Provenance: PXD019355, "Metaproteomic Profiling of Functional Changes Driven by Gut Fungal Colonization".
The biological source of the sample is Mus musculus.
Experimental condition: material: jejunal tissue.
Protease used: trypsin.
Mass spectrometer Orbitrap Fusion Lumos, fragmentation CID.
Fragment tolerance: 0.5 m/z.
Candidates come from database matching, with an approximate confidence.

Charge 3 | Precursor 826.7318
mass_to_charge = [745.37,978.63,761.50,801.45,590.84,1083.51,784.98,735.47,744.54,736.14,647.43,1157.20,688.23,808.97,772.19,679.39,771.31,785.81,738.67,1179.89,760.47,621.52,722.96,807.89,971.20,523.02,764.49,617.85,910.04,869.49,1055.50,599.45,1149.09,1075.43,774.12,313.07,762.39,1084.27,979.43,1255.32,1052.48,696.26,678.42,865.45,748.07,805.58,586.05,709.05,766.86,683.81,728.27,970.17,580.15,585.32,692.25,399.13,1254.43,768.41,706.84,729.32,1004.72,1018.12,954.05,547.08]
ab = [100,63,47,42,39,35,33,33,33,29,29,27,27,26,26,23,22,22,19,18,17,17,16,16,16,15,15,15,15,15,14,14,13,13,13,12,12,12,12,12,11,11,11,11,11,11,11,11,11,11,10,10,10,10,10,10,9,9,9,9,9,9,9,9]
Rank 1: (tmt)-FYTEDGNWDLVGNNTPIFF
Assignment confidence: 60%
Observed mass: 2477.174 Da
Ions assigned: {"y2": 313.07, "b9++": 679.39, "b10++": 736.14, "b15++": 978.63, "b16-H2O++": 1018.12, "b17++": 1083.51, "b18++": 1157.20}